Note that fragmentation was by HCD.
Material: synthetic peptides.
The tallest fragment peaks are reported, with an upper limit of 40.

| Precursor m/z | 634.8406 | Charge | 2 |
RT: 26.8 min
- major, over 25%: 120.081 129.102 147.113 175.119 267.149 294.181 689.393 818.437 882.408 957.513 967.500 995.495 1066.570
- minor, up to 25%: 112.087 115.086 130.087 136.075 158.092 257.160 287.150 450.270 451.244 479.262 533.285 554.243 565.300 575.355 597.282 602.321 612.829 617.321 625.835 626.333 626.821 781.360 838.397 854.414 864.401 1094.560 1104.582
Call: FFRENSTLVR - secure
Modifications: none
Chemical formula: C57H89N17O16
Monoisotopic mass: 1267.6673 Da
Bond coverage: 7 of 9
Residues the ladder does not order: F1-R3
Fragment assignments: 112.09 imm(R-NH3), 120.08 imm(F), 158.09 y1-NH3, 175.12 y1, 257.16 y2-NH3, 267.15 a2, 451.24 b3, 479.26 y8-NH3++, 575.36 y5, 625.84 prec-H2O++, 626.33 prec-NH3++, 689.39 y6, 781.36 b6, 818.44 y7, 854.41 a7, 864.40 b7-H2O, 882.41 b7, 957.51 y8-NH3, 967.50 a8, 995.50 b8, 1066.57 a9, 1094.56 b9, 1104.58 y9-NH3